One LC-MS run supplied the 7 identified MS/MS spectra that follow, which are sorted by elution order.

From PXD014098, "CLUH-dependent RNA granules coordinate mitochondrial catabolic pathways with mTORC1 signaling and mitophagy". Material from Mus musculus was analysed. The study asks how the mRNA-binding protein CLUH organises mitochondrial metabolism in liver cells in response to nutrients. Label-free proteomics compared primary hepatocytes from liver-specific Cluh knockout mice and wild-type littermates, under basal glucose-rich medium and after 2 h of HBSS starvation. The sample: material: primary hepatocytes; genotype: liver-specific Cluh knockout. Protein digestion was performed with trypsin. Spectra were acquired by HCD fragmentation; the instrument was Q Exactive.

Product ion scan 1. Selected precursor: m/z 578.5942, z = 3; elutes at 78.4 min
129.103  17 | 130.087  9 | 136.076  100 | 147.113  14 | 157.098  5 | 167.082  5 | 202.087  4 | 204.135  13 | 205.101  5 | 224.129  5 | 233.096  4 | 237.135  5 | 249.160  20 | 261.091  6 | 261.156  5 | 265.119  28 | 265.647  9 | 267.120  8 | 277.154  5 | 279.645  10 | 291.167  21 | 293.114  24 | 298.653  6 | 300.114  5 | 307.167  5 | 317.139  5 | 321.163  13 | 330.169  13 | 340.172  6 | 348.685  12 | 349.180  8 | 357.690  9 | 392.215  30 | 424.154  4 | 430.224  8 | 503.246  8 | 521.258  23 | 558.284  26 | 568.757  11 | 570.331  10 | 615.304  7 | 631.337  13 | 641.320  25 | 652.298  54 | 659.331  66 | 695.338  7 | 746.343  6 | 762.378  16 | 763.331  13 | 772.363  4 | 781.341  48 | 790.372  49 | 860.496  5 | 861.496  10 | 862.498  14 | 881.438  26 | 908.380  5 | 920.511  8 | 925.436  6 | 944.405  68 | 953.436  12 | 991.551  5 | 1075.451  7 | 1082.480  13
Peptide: C[Carbamidomethyl]RLQTMYEMETSGK
Certainty: 99%
Could also be: none
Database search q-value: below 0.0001; Organism: Mus musculus
Explained peaks: 129.103 is y1-H2O | 130.087 is y1-NH3 | 136.076 is Imm-Y | 147.113 is y1 | 204.135 is y2 | 205.101 is int TM-CO | 233.096 is int TM | 261.091 is int EM | 265.119 is int YE-CO | 279.645 is b4^2+ | 291.167 is y3 | 293.114 is int YE | 300.114 is b2-NH3 | 317.139 is b2 | 321.163 is b5-H2O^2+ | 330.169 is b5^2+ | 392.215 is y4 | 424.154 is int MYE | 430.224 is b3 | 503.246 is y5-H2O | 521.258 is y5 | 558.284 is b4 | 631.337 is a5 | 641.320 is b5-H2O | 652.298 is y6 | 659.331 is b5 | 762.378 is a6 | 763.331 is y7-H2O | 772.363 is b6-H2O | 781.341 is y7 | 790.372 is b6 | 925.436 is a7 | 944.405 is y8 | 953.436 is b7 | 1075.451 is y9 | 1082.480 is b8

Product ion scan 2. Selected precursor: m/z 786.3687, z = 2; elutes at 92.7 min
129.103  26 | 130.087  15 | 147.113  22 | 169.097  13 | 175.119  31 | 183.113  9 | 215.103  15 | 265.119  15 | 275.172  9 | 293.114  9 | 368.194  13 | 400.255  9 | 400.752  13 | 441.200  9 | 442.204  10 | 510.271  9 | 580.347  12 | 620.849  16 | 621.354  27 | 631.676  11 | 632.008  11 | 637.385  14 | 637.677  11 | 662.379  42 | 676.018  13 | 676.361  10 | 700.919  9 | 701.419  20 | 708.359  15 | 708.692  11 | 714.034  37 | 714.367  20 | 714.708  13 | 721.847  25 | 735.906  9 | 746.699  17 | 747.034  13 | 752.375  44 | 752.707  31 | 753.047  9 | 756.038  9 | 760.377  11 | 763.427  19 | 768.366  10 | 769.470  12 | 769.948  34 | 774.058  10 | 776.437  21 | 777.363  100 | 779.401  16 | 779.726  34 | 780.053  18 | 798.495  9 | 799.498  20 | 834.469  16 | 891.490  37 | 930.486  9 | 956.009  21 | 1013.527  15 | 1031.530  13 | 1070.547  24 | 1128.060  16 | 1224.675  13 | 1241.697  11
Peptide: EYAC[Carbamidomethyl]TAVDMISRR
Certainty: 90%
Could also be: none
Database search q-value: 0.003; Organism: Mus musculus
Explained peaks: 175.119 is y1 | 265.119 is a2 | 293.114 is b2 | 662.379 is y5 | 721.847 is y12^2+ | 760.377 is y6-NH3 | 777.363 is precursor-H2O^2+ | 930.486 is y8-NH3 | 1031.530 is y9-NH3

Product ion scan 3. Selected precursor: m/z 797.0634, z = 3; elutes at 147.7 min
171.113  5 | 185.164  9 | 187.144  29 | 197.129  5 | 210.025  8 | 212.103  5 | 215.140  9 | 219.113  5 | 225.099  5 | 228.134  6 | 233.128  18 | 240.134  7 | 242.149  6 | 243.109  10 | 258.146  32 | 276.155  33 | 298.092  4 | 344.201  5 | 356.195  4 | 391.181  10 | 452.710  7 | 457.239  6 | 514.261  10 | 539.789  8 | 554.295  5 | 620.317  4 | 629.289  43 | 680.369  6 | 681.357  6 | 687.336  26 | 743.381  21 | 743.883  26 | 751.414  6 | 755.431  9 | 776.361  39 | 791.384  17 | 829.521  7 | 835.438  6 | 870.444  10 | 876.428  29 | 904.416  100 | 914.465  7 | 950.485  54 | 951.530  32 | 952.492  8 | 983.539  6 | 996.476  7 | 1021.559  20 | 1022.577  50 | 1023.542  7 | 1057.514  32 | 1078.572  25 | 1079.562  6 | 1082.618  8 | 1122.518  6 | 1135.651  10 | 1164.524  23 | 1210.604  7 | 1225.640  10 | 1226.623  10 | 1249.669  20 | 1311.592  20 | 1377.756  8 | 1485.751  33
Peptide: REVEDFQPYFKGEIFLDEK
Certainty: 99%
Could also be: none
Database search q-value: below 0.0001; Organism: Mus musculus
Explained peaks: 258.146 is y2-H2O | 276.155 is y2 | 391.181 is y3 | 452.710 is b7^2+ | 514.261 is b4 | 539.789 is y9^2+ | 629.289 is b5 | 743.381 is y12^2+ | 743.883 is y12^2+ isotope | 776.361 is b6 | 791.384 is precursor-NH3^3+ | 876.428 is y7-NH3 | 904.416 is b7 | 950.485 is y8 | 1057.514 is b17^2+ | 1078.572 is y9 | 1164.524 is b9 | 1225.640 is y10 | 1311.592 is b10 | 1485.751 is y12

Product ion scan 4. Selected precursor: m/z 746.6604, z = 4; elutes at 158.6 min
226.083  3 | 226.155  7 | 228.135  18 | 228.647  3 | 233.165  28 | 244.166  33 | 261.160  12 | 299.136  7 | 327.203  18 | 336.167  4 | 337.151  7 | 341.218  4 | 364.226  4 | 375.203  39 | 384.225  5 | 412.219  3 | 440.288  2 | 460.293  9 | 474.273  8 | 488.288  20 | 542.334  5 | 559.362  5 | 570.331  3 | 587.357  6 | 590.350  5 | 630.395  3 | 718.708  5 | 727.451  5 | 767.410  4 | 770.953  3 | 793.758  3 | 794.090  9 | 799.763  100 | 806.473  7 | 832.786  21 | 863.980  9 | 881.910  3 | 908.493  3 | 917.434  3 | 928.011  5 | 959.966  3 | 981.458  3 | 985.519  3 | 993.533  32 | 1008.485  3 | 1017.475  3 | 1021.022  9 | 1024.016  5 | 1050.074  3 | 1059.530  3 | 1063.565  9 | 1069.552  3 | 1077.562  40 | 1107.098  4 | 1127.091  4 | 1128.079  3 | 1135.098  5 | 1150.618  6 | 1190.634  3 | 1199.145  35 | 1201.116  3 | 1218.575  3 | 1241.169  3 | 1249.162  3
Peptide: FINLVPSNLPHEATRDTVFRGYVIPK
Certainty: 90%
Could also be: none
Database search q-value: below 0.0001; Organism: Mus musculus
Explained peaks: 226.155 is y2-H2O | 228.135 is int IN | 233.165 is a2 | 244.166 is y2 | 261.160 is b2 | 299.136 is int PSN | 327.203 is int NLV | 341.218 is int INL | 375.203 is b3 | 412.219 is int PSNL | 440.288 is int INLV | 460.293 is a4 | 488.288 is b4 | 559.362 is a5 | 570.331 is b5-NH3 | 587.357 is b5 | 590.350 is y10^2+ | 767.410 is b14^2+ | 799.763 is y21^3+ | 832.786 is y22^3+ | 908.493 is y24^3+ | 993.533 is y17^2+ | 1050.074 is y18^2+ | 1107.098 is y19^2+ | 1150.618 is y20^2+ | 1190.634 is y21-NH3^2+ | 1199.145 is y21^2+

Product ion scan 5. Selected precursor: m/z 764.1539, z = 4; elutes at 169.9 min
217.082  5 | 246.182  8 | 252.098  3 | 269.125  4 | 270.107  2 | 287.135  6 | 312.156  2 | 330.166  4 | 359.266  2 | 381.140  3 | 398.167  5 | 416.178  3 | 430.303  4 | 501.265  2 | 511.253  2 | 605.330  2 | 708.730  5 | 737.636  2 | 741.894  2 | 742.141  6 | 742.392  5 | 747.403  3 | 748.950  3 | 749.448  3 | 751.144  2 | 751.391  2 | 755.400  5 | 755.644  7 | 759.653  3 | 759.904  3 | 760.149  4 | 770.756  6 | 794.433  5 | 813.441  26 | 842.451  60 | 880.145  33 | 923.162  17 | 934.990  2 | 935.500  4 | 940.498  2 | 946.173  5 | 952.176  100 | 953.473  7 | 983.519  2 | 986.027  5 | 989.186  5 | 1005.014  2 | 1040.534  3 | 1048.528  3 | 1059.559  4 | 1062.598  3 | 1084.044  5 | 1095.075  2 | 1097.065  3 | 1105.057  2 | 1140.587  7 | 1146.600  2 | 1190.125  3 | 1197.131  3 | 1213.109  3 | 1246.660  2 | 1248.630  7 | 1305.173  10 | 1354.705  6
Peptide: AQSELSGAADEAARAEIQIRIEANEALVK
Certainty: 90%
Could also be: none
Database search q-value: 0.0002; Organism: Mus musculus
Explained peaks: 217.082 is int SE | 246.182 is y2 | 269.125 is b3-H2O | 270.107 is b3-NH3 | 287.135 is b3 | 312.156 is int SEL-H2O | 330.166 is int SEL | 359.266 is y3 | 398.167 is b4-H2O | 416.178 is b4 | 430.303 is y4 | 511.253 is b5-H2O | 708.730 is y19^3+ | 748.950 is y13^2+ | 749.448 is y13^2+ isotope | 759.653 is precursor-H2O^4+ | 759.904 is precursor-NH3^4+ | 760.149 is precursor-NH3^4+ isotope | 770.756 is y21^3+ | 794.433 is y22^3+ | 813.441 is y23^3+ | 842.451 is y24^3+ | 880.145 is y25^3+ | 923.162 is y26^3+ | 952.176 is y27^3+ | 1062.598 is y19^2+

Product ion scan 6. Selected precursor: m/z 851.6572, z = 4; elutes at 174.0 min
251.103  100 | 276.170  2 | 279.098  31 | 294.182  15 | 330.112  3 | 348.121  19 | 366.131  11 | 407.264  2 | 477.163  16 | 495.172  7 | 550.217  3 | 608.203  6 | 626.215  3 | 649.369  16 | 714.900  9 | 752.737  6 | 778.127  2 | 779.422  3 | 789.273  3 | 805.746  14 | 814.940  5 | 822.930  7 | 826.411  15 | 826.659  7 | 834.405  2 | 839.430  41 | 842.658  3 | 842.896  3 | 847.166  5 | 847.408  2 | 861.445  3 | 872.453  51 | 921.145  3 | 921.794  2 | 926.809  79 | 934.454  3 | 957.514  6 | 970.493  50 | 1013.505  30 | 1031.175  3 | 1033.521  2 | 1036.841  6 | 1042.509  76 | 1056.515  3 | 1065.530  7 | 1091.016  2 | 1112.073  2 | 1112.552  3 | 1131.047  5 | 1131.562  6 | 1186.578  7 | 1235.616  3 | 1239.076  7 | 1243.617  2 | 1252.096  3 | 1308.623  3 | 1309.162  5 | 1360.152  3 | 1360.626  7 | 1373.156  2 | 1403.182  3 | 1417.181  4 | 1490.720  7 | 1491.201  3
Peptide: DYSEMYVTC[Carbamidomethyl]ARDGLNAEGLLRQPDAGNIFK
Certainty: 90%
Could also be: none
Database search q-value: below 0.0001; Organism: Mus musculus
Explained peaks: 251.103 is a2 | 276.170 is y2-H2O | 279.098 is b2 | 294.182 is y2 | 348.121 is b3-H2O | 366.131 is b3 | 407.264 is y3 | 477.163 is b4-H2O | 495.172 is b4 | 608.203 is b5-H2O | 626.215 is b5 | 649.369 is y6 | 714.900 is y13^2+ | 779.422 is y14^2+ | 789.273 is b6 | 805.746 is y22^3+ | 814.940 is y15^2+ | 839.430 is y23^3+ | 847.166 is precursor-H2O^4+ | 847.408 is precursor-NH3^4+ | 861.445 is y8 | 872.453 is y24^3+ | 926.809 is y25^3+ | 970.493 is y26^3+ | 1013.505 is y27^3+ | 1042.509 is y28^3+

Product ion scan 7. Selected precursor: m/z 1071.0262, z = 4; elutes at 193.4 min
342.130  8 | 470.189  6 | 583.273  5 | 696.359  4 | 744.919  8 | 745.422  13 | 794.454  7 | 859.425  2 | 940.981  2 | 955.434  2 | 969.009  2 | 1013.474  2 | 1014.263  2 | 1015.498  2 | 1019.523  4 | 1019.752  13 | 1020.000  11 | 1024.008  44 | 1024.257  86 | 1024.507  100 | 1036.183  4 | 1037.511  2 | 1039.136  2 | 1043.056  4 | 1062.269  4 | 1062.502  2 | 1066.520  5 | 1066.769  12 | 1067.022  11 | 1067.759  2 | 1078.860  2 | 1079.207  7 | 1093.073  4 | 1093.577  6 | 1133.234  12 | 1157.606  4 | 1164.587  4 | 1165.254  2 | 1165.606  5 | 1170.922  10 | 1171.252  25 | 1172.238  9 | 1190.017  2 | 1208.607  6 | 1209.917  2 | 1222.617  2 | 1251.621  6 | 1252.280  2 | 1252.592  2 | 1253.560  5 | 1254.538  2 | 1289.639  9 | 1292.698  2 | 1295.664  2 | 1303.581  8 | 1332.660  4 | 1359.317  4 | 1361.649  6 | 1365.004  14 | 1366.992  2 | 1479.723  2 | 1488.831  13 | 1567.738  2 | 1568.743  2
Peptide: STPEDQILYQTERYNEETFGYEVPVKEEGDYVLVLK
Certainty: 90%
Could also be: none
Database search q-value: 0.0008; Organism: Mus musculus
Explained peaks: 342.130 is int PED | 470.189 is int PEDQ | 583.273 is int PEDQI | 696.359 is int PEDQIL | 744.919 is y13^2+ | 745.422 is y13^2+ isotope | 794.454 is y14^2+ | 969.009 is y17^2+ | 1024.008 is y34^4+ | 1024.257 is y34^4+ isotope | 1024.507 is y34^4+ 2nd isotope | 1036.183 is y26^3+ | 1066.520 is precursor-H2O^4+ | 1066.769 is precursor-NH3^4+ | 1067.022 is precursor-NH3^4+ isotope | 1078.860 is y27^3+ | 1093.073 is y19^2+ | 1093.577 is y19^2+ isotope | 1133.234 is y28^3+ | 1157.606 is y20^2+ | 1170.922 is y29^3+ | 1171.252 is y29^3+ isotope | 1208.607 is y30^3+ | 1289.639 is y32^3+ | 1292.698 is y11 | 1332.660 is y33^3+ | 1365.004 is y34^3+ | 1488.831 is y13